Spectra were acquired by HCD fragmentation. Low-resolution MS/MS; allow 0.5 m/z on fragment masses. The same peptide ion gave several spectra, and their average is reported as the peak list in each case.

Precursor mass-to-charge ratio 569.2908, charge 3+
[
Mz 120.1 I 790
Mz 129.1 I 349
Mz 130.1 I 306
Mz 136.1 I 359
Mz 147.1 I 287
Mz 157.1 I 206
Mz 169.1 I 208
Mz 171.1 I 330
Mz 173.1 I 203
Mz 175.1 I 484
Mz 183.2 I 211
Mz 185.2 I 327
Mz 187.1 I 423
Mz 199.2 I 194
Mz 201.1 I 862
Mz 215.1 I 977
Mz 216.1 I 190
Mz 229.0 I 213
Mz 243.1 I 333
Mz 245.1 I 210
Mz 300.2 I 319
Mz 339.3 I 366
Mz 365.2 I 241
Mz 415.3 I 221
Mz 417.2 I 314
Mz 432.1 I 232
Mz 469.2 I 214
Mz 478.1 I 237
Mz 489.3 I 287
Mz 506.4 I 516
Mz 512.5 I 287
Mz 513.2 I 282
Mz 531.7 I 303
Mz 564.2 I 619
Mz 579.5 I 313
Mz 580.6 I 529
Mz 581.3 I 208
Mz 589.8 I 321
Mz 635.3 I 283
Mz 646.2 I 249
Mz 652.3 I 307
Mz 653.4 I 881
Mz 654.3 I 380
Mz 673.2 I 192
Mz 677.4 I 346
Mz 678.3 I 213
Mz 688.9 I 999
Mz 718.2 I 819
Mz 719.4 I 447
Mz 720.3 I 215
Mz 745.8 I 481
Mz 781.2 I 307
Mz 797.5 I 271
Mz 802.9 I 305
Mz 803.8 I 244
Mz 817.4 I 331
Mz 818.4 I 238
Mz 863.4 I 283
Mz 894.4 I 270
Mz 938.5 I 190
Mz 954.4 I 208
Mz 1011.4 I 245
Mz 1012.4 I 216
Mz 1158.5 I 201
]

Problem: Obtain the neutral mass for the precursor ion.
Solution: 1704.851 Da; that is (m/z − 1.00728) times 3.

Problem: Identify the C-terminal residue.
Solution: It is arginine (R).

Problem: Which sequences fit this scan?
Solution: IGPM(ox)LEADGELFNKR
Assignment confidence: 99%
Could also be: -

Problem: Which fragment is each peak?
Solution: 120.1 -> immonium F; 564.2 -> y4; 506.4 -> b10-18^2; 175.1 -> y1; 339.3 -> y5^2; 677.4 -> y5; 171.1 -> b2; 589.8 -> y10^2; 417.2 -> y3; 531.7 -> y14^3; 863.4 -> y7; 646.2 -> y11^2; 1011.4 -> b10-18; 432.1 -> y7^2; 157.1 -> y1-18